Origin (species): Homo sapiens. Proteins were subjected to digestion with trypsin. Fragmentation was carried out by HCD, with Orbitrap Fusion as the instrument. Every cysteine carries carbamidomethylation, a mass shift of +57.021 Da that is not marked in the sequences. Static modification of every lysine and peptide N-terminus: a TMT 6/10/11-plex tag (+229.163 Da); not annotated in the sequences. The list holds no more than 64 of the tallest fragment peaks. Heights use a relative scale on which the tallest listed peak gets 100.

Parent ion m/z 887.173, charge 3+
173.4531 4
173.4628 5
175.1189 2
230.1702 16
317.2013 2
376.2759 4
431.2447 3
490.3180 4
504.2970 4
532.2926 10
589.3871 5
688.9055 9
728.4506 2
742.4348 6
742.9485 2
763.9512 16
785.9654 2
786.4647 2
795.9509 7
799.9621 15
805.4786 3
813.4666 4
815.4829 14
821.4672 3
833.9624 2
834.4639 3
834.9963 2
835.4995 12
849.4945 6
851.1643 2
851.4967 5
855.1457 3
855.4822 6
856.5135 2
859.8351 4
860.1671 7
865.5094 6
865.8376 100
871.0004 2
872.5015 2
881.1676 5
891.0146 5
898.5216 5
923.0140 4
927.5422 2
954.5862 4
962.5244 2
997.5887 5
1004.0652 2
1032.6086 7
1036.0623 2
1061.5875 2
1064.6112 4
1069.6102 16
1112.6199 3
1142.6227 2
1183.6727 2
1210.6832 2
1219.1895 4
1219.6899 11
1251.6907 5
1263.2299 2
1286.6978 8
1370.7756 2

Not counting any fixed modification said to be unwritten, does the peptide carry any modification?
Yes, it carries oxidation on M13.

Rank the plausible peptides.
SNTPILVDGKDVM[Oxidation]PEVNK
Estimated confidence: very high
Runners-up: none in contention

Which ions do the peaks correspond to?
230.1702 tag ion, 317.2013 b1, 376.2759 y1, 431.2447 b2, 490.3180 y2, 504.2970 a3, 532.2926 b3, 589.3871 y3, 742.4348 b5, 763.9512 y10-CH4SO^2, 795.9509 y10^2, 799.9621 b11^2, 815.4829 y5, 849.4945 b12^2, 865.8376 prec-CH4SO^3, 881.1676 prec-H2O^3, 898.5216 y6-CH4SO, 923.0140 b13^2, 954.5862 b7, 962.5244 y6, 997.5887 y7-CH4SO, 1032.6086 y15-CH4SO^2, 1036.0623 b15^2, 1061.5875 y7, 1064.6112 y15^2, 1069.6102 b8, 1112.6199 y8-CH4SO, 1142.6227 b17^2